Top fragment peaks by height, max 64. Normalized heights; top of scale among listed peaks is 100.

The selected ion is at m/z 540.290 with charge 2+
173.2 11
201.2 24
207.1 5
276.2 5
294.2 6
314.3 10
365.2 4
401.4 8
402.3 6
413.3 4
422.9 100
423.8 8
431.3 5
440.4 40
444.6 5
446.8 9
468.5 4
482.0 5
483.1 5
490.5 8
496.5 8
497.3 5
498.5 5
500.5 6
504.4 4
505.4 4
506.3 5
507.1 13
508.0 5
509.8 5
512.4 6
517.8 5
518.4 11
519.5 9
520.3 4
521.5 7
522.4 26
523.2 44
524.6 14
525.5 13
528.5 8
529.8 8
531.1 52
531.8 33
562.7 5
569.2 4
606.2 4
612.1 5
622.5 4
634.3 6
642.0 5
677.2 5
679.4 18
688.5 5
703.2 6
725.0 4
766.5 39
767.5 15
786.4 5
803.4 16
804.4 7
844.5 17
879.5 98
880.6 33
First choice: TVLSGQEAFK
How sure: 99%
Could also be: none
Modified residues: none; Calculated mass: 1078.5659 Da; Bonds covered: 6 of 9; Protein match: Alanine--tRNA ligase (alaS, Q18BE7); Taxon: Clostridioides difficile; Neutral mass: 1078.565 Da; Order not fixed by the main ion series: T1-V2, Q6-E7, F9-K10
Peak annotations:
173.2 11 a_2
201.2 24 b_2
207.1 5 ?
276.2 5 y_2-H2O
294.2 6 y_2
314.3 10 b_3
365.2 4 y_3
401.4 8 b_4
402.3 6 ?
413.3 4 ?
422.9 100 ?
423.8 8 ?
431.3 5 ?
440.4 40 y_8^2
444.6 5 ?
446.8 9 ?
468.5 4 ?
482.0 5 ?
483.1 5 ?
490.5 8 ?
496.5 8 ?
497.3 5 ?
498.5 5 ?
500.5 6 ?
504.4 4 ?
505.4 4 ?
506.3 5 ?
507.1 13 ?
508.0 5 ?
509.8 5 ?
512.4 6 ?
517.8 5 ?
518.4 11 ?
519.5 9 ?
520.3 4 ?
521.5 7 ?
522.4 26 ?
523.2 44 ?
524.6 14 ?
525.5 13 ?
528.5 8 ?
529.8 8 ?
531.1 52 precursor-H2O^2
531.8 33 ?
562.7 5 ?
569.2 4 ?
606.2 4 ?
612.1 5 ?
622.5 4 y_5
634.3 6 ?
642.0 5 ?
677.2 5 ?
679.4 18 y_6
688.5 5 ?
703.2 6 ?
725.0 4 ?
766.5 39 y_7
767.5 15 y_7 isotope
786.4 5 b_8
803.4 16 ?
804.4 7 ?
844.5 17 ?
879.5 98 y_8
880.6 33 y_8 isotope

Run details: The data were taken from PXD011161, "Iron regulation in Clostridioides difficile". This one is from Clostridioides difficile 050-P50-2011. The sample: material: cells (cytoplasmic proteome); genotype: wild type; treatment: low iron; dose: 0.2 µM iron; time: exponential growth phase; medium: Clostridium difficile minimal medium (CDMM). The peptides result from digestion with trypsin. The measurements used LTQ Orbitrap Elite as the mass spectrometer and CID for fragmentation. The fragment scans are low resolution (about ±0.5 m/z).